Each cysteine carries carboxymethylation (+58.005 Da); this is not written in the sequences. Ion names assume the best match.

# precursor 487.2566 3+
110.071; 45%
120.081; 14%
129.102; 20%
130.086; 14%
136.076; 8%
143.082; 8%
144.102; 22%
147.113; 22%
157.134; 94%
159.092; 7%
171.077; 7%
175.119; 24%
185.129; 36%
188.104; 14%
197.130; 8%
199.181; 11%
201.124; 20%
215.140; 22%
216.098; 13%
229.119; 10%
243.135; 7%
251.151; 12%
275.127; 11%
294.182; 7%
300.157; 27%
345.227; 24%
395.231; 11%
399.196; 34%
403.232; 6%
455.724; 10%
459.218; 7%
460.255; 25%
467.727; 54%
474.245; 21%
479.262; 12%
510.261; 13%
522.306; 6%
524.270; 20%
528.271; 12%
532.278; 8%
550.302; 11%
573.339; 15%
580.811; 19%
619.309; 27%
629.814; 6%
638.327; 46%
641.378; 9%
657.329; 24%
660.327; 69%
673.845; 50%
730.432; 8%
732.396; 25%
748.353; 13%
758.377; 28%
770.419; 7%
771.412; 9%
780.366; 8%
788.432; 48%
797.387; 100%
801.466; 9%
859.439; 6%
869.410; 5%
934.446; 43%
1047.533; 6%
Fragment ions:
797.387 y6
157.134 a2
660.327 y5
467.727 y7++
673.845 y11++
638.327 y10++
110.071 H immonium
934.446 y7
185.129 b2
399.196 y6++
300.157 b3
175.119 y1
474.245 y4
201.124 int. DI-CO
524.270 y8++
580.811 y9++
479.262 int. DIIH
251.151 int. IH
275.127 int. HH
395.231 b4-H2O
229.119 int. DI
780.366 y6-NH3
159.092 W immonium
459.218 y7-NH3++
629.814 y10-NH3++
1047.533 y8
Candidates, best first: {"LADIIHHWNANR": "99%"}
Modifications: none | Precursor error: -0.0 ppm | Source protein: Afadin (AFDN, P55196) | Residues: 13-24 | Protein's organism: Homo sapiens | Observed mass: 1458.748 Da | Order not shown by the fragments: N9-N11

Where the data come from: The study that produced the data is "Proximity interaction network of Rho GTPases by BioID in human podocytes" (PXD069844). Sample: Homo sapiens. Sample details: material: immortalized podocytes, streptavidin pulldown; treatment: BioID bait Rac1; genotype: wild type. Cleaved with trypsin. Acquisition instrument: Orbitrap Fusion.